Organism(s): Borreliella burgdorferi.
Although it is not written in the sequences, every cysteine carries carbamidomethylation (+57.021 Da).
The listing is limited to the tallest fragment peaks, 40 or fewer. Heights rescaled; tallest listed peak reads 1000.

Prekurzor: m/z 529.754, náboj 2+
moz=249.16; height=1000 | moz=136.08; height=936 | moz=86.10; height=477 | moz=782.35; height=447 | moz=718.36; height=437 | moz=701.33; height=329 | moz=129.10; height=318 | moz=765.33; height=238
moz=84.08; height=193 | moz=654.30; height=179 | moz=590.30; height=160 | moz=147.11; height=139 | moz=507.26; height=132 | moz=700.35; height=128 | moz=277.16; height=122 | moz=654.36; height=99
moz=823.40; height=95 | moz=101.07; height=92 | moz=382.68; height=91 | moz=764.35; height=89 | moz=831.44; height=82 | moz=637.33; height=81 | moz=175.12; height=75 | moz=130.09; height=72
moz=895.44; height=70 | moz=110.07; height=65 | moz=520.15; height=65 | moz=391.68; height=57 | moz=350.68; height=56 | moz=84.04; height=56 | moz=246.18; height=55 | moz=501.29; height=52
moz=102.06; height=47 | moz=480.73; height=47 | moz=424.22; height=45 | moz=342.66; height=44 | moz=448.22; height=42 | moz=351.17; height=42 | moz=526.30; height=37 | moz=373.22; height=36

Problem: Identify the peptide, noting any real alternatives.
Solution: YIQM(+15.99)NM(+15.99)VK
Match confidence: secure

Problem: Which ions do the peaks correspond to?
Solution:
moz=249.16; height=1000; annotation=a2 | moz=136.08; height=936; annotation=imm. Y | moz=86.10; height=477; annotation=imm. L/I | moz=782.35; height=447; annotation=y6 | moz=718.36; height=437; annotation=y6-CH4SO | moz=701.33; height=329; annotation=? | moz=129.10; height=318; annotation=y1-H2O | moz=765.33; height=238; annotation=y6-NH3
moz=84.08; height=193; annotation=imm. K-NH3 | moz=654.30; height=179; annotation=y5 | moz=590.30; height=160; annotation=y5-CH4SO | moz=147.11; height=139; annotation=y1 | moz=507.26; height=132; annotation=y4 | moz=700.35; height=128; annotation=? | moz=277.16; height=122; annotation=b2 | moz=654.36; height=99; annotation=?
moz=823.40; height=95; annotation=? | moz=101.07; height=92; annotation=imm. Q | moz=382.68; height=91; annotation=? | moz=764.35; height=89; annotation=? | moz=831.44; height=82; annotation=y7-CH4SO | moz=637.33; height=81; annotation=? | moz=175.12; height=75; annotation=? | moz=130.09; height=72; annotation=y1-NH3
moz=895.44; height=70; annotation=y7 | moz=110.07; height=65; annotation=? | moz=520.15; height=65; annotation=? | moz=391.68; height=57; annotation=y6(2+) | moz=350.68; height=56; annotation=? | moz=84.04; height=56; annotation=imm. Q-NH3 | moz=246.18; height=55; annotation=y2 | moz=501.29; height=52; annotation=?
moz=102.06; height=47; annotation=? | moz=480.73; height=47; annotation=? | moz=424.22; height=45; annotation=? | moz=342.66; height=44; annotation=? | moz=448.22; height=42; annotation=y7(2+) | moz=351.17; height=42; annotation=? | moz=526.30; height=37; annotation=? | moz=373.22; height=36; annotation=?

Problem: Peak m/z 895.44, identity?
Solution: The ion y7 accounts for m/z 895.44: the last 7 residues (IQMNMVK), charge 1+.